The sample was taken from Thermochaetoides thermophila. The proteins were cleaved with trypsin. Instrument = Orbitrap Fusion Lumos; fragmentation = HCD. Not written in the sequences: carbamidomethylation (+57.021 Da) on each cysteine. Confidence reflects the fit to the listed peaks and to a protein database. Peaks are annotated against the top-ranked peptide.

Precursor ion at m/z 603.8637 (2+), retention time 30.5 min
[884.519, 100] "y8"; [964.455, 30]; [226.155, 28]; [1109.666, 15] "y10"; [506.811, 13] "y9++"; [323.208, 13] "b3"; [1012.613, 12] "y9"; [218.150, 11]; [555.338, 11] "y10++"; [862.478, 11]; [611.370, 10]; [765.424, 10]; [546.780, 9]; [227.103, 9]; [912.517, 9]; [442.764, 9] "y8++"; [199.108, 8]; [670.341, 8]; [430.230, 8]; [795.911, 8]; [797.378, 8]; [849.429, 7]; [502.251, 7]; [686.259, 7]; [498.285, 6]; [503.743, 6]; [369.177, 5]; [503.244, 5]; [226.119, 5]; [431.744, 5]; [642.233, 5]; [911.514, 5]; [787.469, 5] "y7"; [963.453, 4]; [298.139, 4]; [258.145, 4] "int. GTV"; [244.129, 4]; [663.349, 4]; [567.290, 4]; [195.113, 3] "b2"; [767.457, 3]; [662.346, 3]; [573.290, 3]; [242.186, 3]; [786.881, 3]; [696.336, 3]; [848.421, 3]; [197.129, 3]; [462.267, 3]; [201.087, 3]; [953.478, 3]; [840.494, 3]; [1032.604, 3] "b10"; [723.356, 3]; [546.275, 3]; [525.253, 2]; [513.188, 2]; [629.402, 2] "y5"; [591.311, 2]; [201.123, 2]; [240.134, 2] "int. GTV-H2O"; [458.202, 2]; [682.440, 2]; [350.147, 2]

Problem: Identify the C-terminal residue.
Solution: The residue is arginine (R).

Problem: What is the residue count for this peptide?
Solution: 11 residues in total.

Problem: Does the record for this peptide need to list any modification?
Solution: Nope.

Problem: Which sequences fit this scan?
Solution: PPKPGTVLLER
Estimated probability: 99%
Close rivals: none